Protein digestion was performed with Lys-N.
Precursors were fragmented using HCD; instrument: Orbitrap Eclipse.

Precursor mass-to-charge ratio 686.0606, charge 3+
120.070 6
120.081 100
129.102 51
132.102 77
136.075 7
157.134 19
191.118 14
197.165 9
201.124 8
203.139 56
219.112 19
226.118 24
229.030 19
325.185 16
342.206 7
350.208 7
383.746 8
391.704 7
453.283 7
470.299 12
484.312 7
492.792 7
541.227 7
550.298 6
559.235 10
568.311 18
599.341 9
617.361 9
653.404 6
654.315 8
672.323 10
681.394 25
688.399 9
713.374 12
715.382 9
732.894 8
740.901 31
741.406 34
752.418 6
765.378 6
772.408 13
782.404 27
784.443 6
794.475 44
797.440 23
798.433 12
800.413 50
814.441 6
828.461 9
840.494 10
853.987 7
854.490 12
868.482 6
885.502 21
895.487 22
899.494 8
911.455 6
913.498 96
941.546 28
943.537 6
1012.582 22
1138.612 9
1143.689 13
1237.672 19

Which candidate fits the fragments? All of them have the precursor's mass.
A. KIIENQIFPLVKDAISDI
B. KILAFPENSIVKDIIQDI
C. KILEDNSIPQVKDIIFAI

Candidate C: KILEDNSIPQVKDIIFAI.

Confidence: high
Annotation: 120.081 = imm. F, 913.498 = b8, 132.102 = y1, 203.139 = y2, 800.413 = b7, 741.406 = b13²⁺ 13C, 740.901 = b13²⁺, 782.404 = b7-H2O, 681.394 = internal-PQVKDI, 226.118 = internal-PQ, 797.440 = b14²⁺, 895.487 = b8-H2O, 885.502 = a8, 219.112 = internal-FA, 1237.672 = b11, 568.311 = internal-PQVKD, 325.185 = internal-PQV, 191.118 = internal-FA-CO, 1143.689 = y10, 854.490 = b15²⁺ 13C, 470.299 = internal-KDII, 713.374 = b6, 599.341 = b5, 1138.612 = b10, 201.124 = internal-SI, 899.494 = y16-NH3²⁺, 853.987 = b15²⁺, 453.283 = internal-PQVK, 484.312 = b4, 391.704 = b7-H2O²⁺, 350.208 = y3